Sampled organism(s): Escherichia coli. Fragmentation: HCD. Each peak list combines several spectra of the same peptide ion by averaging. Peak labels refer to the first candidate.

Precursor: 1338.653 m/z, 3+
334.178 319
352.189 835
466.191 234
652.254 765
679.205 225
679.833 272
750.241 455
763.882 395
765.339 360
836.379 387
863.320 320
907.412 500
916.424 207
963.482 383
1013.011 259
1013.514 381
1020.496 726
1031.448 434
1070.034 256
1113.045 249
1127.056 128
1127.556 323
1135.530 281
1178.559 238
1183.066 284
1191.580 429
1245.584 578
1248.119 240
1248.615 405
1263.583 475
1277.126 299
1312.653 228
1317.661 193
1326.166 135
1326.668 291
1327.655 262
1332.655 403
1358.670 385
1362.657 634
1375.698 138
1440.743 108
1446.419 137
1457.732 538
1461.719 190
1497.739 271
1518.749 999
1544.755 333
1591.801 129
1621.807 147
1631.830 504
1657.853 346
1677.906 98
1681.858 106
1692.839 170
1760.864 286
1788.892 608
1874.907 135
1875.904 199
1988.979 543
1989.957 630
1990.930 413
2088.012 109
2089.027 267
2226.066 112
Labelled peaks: 466.191: y3; 652.254: y5; 679.833: b12^2; 763.882: b14-H2O^2; 765.339: y6; 836.379: y7; 907.412: y8; 916.424: b8; 963.482: b17^2; 1013.011: b18^2; 1013.514: b18^2 M+1; 1020.496: y9; 1031.448: b9; 1070.034: b19^2; 1127.556: b20^2; 1135.530: y10; 1183.066: b21-H2O^2; 1245.584: b11; 1248.615: b22^2; 1263.583: y11; 1277.126: b23^2; 1317.661: b24-H2O^2; 1326.668: b24^2; 1332.655: precursor-H2O^3; 1358.670: b12; 1362.657: y12; 1457.732: b13; 1461.719: y13; 1497.739: b27^2; 1518.749: y14; 1544.755: b14; 1631.830: y15; 1657.853: b15; 1681.858: b31^2; 1760.864: y16; 1788.892: b16; 1875.904: y17; 1989.957: y18; 1990.930: y18 M+1; 2089.027: y19; 2226.066: y20
Assignment: ELEAAMRDDTILVSIMHVNN[Deamidated]EIGVVQDIAAIGEMC[Carbamidomethyl]R 85%; ELEAAMRDDTILVSIMHVN[Deamidated]NEIGVVQDIAAIGEMC[Carbamidomethyl]R 15%
Matched intensity: 73% | From protein: Cysteine desulfurase IscS (iscS, P0A6B7) | Taxon: Escherichia coli | Order taken from the database: E1-D8, T10-I11, G32-E33, M34-R36